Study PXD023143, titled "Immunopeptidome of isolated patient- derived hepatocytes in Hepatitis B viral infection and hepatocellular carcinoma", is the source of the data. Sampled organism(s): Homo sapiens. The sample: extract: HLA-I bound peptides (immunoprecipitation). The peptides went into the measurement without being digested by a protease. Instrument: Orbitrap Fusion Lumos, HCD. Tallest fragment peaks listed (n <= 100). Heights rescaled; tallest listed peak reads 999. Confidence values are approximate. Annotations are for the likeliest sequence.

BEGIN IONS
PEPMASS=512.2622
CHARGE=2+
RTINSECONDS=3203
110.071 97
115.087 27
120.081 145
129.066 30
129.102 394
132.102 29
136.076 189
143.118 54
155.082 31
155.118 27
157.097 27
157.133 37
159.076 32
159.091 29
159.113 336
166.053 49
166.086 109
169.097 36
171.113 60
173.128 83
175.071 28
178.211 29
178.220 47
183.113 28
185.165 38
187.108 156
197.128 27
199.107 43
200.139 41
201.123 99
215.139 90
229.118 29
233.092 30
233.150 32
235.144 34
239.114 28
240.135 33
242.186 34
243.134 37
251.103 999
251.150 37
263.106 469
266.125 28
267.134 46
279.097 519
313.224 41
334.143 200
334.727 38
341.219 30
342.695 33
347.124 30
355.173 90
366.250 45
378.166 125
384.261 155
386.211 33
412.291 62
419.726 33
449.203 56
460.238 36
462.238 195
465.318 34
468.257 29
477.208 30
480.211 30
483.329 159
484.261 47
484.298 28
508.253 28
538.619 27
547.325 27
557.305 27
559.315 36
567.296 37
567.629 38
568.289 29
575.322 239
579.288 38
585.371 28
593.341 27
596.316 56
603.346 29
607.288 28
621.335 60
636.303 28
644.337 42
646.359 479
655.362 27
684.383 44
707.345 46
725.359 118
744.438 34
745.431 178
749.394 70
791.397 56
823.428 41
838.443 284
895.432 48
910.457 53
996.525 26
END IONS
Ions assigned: 136.076 Y immonium | 143.118 internal VA-CO | 166.053 y1 | 169.097 internal AP | 171.113 internal VA | 199.107 y2-CH4SO | 200.139 internal KA | 242.186 internal IK | 251.103 a2 | 263.106 y2 | 279.097 b2 | 313.224 internal AIK | 334.143 y3 | 378.166 b3 | 384.261 internal AIKA | 412.291 internal VAIK | 449.203 b4 | 462.238 y4 | 575.322 y5 | 646.359 y6 | 745.431 y7
Shortlist:
* DYVAIKAPM(ox) [99%]
PTMs: oxidation on M9
Chemical formula: C46H74N10O14S
Species: Homo sapiens
Residues the ladder does not order: D1-Y2